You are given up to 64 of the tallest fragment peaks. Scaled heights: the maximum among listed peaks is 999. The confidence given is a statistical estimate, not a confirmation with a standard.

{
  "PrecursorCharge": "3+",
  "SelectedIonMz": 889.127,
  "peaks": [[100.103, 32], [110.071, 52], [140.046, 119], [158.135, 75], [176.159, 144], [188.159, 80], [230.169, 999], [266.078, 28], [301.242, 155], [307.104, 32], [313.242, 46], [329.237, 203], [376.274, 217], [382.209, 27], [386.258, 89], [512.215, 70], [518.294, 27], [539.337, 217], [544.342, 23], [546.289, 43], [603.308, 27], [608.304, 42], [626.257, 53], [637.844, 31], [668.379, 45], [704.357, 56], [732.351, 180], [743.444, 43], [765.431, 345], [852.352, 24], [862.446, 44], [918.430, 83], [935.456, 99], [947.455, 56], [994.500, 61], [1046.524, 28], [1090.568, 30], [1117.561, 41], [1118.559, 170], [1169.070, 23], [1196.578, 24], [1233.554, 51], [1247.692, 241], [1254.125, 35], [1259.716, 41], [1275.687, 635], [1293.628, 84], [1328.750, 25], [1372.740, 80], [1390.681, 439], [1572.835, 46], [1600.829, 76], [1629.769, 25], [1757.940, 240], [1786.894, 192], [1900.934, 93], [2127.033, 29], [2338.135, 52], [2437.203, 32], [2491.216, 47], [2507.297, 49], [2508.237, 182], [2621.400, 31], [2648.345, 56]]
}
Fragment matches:
376.274 → y1 +K(tmt)
539.337 → y2 +Y
668.379 → y3 +E
765.431 → y4 +P
994.500 → y6 +DN
1196.578 → y8 +MA
1293.628 → y9 +P
1390.681 → y10 +P
1169.070 → y16^2
329.237 → b1 +(tmt)-V
386.258 → b2 +G
546.289 → b3 +C(cam)
603.308 → b4 +G
732.351 → b5 +E
918.430 → b6 +W
1275.687 → b7 +K(tmt)
1372.740 → b8 +P
1600.829 → b10 +PM
1786.894 → b12 +AD
1900.934 → b13 +N
2127.033 → b15 +PE
862.446 → y5-NH3
301.242 → a1
518.294 → a3
704.357 → a5
1247.692 → a7
1572.835 → a10
512.215 → int PPMAD
544.342 → int WK(tmt)
626.257 → int PPMADN
230.169 → cleaved tag
Peptide: (tmt)-VGC(cam)GEWK(tmt)PPMADNPEYK(tmt) (confident)
Modified residues: a TMT 6/10/11-plex tag on the N-terminus, carbamidomethylation on C3, a TMT 6/10/11-plex tag on K7 and a TMT 6/10/11-plex tag on K17
Calculated mass: 2664.3649 Da
Source protein: Calnexin (NEMVEDRAFT_v1g80092, A7RFV3)
Organism: Nematostella vectensis
Observed mass: 2664.359 Da
Stretches of unproven order: none

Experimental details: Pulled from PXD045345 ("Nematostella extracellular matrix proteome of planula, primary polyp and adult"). The sample under study is from Nematostella vectensis. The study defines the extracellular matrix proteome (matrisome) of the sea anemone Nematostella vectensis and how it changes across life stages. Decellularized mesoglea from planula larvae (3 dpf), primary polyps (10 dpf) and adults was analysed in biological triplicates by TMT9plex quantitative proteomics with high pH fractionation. Conditions of this sample: material: decellularized mesoglea (extracellular matrix). Peptides were produced with trypsin as the protease. What were the spectra measured on? Q Exactive.